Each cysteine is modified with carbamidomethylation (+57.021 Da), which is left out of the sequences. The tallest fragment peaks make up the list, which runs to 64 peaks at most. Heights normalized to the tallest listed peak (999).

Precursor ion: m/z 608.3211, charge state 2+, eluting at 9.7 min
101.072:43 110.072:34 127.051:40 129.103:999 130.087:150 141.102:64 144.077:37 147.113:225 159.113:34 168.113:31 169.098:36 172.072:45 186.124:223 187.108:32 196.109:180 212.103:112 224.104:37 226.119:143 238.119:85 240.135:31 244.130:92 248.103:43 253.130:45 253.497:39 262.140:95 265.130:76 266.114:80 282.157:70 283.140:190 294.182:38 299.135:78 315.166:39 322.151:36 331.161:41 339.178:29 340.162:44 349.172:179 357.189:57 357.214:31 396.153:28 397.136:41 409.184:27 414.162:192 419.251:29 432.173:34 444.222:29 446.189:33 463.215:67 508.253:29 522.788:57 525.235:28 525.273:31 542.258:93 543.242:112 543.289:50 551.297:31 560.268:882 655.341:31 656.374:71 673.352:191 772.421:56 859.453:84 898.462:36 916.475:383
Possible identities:
#1 NGKGSVLPNSDK (almost certain, 99%)
Mods: none; Formula: C50H86N16O19; Monoisotopic mass: 1214.6255 Da; Precursor error: +1.8 ppm; Matched intensity: 80%; Bond coverage: 11 of 11; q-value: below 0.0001; Protein: Sterol carrier protein 2 (Scp2, P32020); Protein positions: 480-491; Protein's organism: Mus musculus; Order not fixed by the main ion series: none
Peak identities:
101.072 43 n/a
110.072 34 n/a
127.051 40 n/a
129.103 999 y1-H2O
130.087 150 y1-NH3
141.102 64 n/a
144.077 37 a2
147.113 225 y1
159.113 34 SV-CO internal
168.113 31 n/a
169.098 36 SV-H2O internal
172.072 45 b2
186.124 223 GK internal
187.108 32 SV internal
196.109 180 n/a
212.103 112 PN internal
224.104 37 n/a
226.119 143 n/a
238.119 85 n/a
240.135 31 n/a
244.130 92 y2-H2O
248.103 43 n/a
253.130 45 n/a
253.497 39 n/a
262.140 95 y2
265.130 76 n/a
266.114 80 n/a
282.157 70 b3-H2O
283.140 190 b3-NH3
294.182 38 n/a
299.135 78 PNS internal
315.166 39 n/a
322.151 36 n/a
331.161 41 y3-H2O
339.178 29 b4-H2O
340.162 44 b4-NH3
349.172 179 y3
357.189 57 b4
357.214 31 GSVL internal
396.153 28 n/a
397.136 41 n/a
409.184 27 n/a
414.162 192 PNSD internal
419.251 29 n/a
432.173 34 n/a
444.222 29 b5
446.189 33 y4-NH3
463.215 67 y4
508.253 29 n/a
522.788 57 y10^2
525.235 28 n/a
525.273 31 b6-H2O
542.258 93 y5-H2O
543.242 112 y5-NH3
543.289 50 b6
551.297 31 y11^2
560.268 882 y5
655.341 31 y6-H2O
656.374 71 b7
673.352 191 y6
772.421 56 y7
859.453 84 y8
898.462 36 y9-H2O
916.475 383 y9

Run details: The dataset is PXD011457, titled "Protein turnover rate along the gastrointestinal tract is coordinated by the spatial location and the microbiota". The origin of the sample is Mus musculus. The peptides result from digestion with trypsin. Precursors were fragmented using HCD.